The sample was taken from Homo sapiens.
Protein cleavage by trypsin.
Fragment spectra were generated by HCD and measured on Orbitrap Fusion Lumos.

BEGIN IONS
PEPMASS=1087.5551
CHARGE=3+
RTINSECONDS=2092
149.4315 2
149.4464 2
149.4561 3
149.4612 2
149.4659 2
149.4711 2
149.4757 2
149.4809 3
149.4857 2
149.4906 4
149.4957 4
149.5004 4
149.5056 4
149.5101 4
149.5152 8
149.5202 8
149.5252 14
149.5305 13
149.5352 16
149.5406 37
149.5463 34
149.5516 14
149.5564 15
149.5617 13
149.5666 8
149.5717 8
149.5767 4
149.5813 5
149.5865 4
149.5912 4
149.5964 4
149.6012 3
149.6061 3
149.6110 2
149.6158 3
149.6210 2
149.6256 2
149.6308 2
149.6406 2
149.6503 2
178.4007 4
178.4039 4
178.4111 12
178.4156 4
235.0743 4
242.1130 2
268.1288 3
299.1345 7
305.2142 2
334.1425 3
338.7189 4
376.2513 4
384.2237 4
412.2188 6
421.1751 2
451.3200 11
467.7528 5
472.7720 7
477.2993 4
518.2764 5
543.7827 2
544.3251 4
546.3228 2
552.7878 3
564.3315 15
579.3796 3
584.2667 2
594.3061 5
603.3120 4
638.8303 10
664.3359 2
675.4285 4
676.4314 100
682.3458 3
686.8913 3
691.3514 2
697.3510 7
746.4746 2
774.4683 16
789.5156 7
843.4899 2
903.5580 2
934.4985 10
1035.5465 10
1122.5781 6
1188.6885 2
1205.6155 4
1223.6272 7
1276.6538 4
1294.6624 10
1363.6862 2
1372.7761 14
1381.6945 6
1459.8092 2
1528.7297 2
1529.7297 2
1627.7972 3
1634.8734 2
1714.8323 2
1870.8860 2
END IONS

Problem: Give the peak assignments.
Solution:
451.32,y1 +K(tmtpro)
579.38,y2 +Q
676.43,y3 +P
338.72,y3^2
789.52,y4 +I
903.56,y5 +N
544.33,y7^2 +PS
1188.69,y8 +T
1372.78,y10 +PS
686.89,y10^2
1459.81,y11 +S
376.25,b1 +(tmtpro)-A
477.30,b2 +T
564.33,b3 +S
774.47,b5 +PL
934.50,b6 +C(cam)
1035.55,b7 +T
1122.58,b8 +S
1223.63,b9 +T
1294.66,b10 +A
1381.69,b11 +S
1528.73,b12 +M(ox)
1627.80,b13 +V
1714.83,b14 +S
546.32,b3-H2O
1205.62,b9-H2O
1276.65,b10-H2O
1363.69,b11-H2O
1870.89,b16-H2O
746.47,a5
299.13,int PSN
334.14,int SM(ox)V
412.22,int PSNI
421.18,int SM(ox)VS
584.27,int PSTPSN
305.21,cleaved tag
1529.73,b12 isotope

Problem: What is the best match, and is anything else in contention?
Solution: (tmtpro)-ATSPLC(cam)TSTASM(ox)VSSSPSTPSNIPQK(tmtpro)
Confidence: secure, 99%